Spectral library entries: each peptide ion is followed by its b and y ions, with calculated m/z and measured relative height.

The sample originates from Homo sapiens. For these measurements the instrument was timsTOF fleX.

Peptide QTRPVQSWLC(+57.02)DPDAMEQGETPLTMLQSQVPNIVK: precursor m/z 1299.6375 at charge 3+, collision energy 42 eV
> 1256.620  96 b10
> 1096.590  19 b9
> 1012.579  67 y9
> 983.506  100 b8
> 884.520  21 y8

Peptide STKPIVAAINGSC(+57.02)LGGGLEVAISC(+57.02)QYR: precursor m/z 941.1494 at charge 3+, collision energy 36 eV
> 1125.536  65 y9
> 1098.588  100 b23^2+
> 1098.530  53 y21^2+
> 1063.012  60 y20^2+
> 1055.072  66 b22^2+
> 1052.610  17 b11
> 998.530  59 b21^2+
> 996.493  55 y8
> 970.951  52 y18^2+
> 963.012  93 b20^2+
> 913.477  69 b19^2+
> 897.425  62 y7
> 885.419  37 y16^2+
> 826.388  17 y6
> 626.271  14 y4

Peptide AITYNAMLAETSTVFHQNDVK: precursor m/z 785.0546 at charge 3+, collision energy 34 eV
> 1141.560  26 y20^2+
> 1087.553  45 y9
> 1085.018  53 y19^2+
> 1078.524  43 b10
> 1034.494  48 y18^2+
> 986.505  38 y8
> 952.962  100 y17^2+
> 895.941  48 y16^2+
> 887.437  40 y7
> 878.444  10 b8
> 875.927  42 b16^2+
> 860.422  39 y15^2+

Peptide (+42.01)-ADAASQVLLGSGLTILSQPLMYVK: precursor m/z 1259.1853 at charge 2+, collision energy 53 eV
> 1225.642  33 b13
> 1191.681  30 y10
> 1112.558  13 b12
> 1078.597  48 y9
> 1055.537  100 b11
> 968.505  50 b10
> 965.512  99 y8
> 911.483  7 b9
> 878.480  63 y7
> 750.422  7 y6
> 685.315  6 b7

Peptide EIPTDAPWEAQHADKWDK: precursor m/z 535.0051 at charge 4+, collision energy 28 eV
> 1098.533  49 y9
> 1039.473  71 b9
> 1027.496  56 y8
> 938.437  40 b16^2+
> 910.430  41 b8
> 899.437  89 y7
> 899.413  100 y15^2+
> 762.378  39 y6
> 688.318  39 b12^2+

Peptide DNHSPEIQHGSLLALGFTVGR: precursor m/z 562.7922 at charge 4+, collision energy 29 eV
> 1190.689  8 y12
> 921.406  40 b8
> 908.952  30 b17^2+
> 849.470  12 y16^2+
> 793.348  59 b7
> 750.365  42 b14^2+
> 558.247  100 b10^2+